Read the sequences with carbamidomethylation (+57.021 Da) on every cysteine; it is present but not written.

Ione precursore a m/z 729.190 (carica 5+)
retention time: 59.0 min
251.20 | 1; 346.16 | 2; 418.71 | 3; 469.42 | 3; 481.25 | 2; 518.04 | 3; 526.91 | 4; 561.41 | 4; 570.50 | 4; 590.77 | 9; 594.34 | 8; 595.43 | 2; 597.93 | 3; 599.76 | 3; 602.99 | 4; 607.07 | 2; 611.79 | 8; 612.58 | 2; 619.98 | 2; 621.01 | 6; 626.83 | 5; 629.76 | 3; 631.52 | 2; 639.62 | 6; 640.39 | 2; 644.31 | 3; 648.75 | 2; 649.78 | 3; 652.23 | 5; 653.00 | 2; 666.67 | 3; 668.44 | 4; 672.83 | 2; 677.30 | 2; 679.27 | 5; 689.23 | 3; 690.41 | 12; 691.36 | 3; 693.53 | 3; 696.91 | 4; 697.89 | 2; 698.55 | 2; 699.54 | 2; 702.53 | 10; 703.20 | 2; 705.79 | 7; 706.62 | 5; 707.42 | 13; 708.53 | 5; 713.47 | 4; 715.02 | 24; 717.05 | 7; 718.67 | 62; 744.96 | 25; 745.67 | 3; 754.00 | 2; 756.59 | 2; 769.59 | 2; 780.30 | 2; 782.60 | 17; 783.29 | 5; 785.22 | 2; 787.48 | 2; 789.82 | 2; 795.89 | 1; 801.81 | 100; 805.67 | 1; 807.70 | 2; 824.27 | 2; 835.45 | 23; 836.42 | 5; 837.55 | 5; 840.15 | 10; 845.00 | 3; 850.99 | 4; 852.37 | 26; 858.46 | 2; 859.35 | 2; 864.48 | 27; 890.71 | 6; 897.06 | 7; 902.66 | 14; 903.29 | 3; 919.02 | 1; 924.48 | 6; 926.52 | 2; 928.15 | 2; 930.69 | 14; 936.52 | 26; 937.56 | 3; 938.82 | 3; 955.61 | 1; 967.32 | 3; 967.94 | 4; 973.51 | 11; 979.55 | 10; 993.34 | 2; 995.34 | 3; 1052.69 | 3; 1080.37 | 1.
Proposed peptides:
1. IHTELIETDSTGLYDALREQVSRFSGGPVIIPK (99%)
Calculated mass: 3640.9101 Da
Intensity explained: 38%
Cleavages seen: 9 of 32
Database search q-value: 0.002
Source protein: Lactate utilization protein C (lutC, O32259)
Residues: 62-94
Species: Bacillus subtilis
Ions assigned:
| m/z | ion |
|---|---|
| 590.77 | y(16)+++ |
| 744.96 | y(20)+++ |
| 782.60 | y(21)+++ |
| 801.81 | y(22)+++ |
| 835.45 | y(23)+++ |
| 864.48 | y(24)+++ |
| 902.66 | y(25)+++ |
| 979.55 | y(27)+++ |
| 594.34 | b(5) |
| 707.42 | b(6) |
| 690.41 | y(19)+++ or b(6)-NH3 |
| 595.43 | b(5) iso1 |
| 708.53 | b(6) iso1 |

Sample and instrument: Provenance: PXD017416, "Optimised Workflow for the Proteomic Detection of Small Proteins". This sample is of Bacillus subtilis subsp. subtilis str. 168 origin. Sample details: strain: 168 trp+; material: cells (intracellular proteins); extract: Lys-C digest; method: LTQ Orbitrap Elite, CID. Fragmented using CID. The fragment scans are low resolution (about ±0.5 m/z).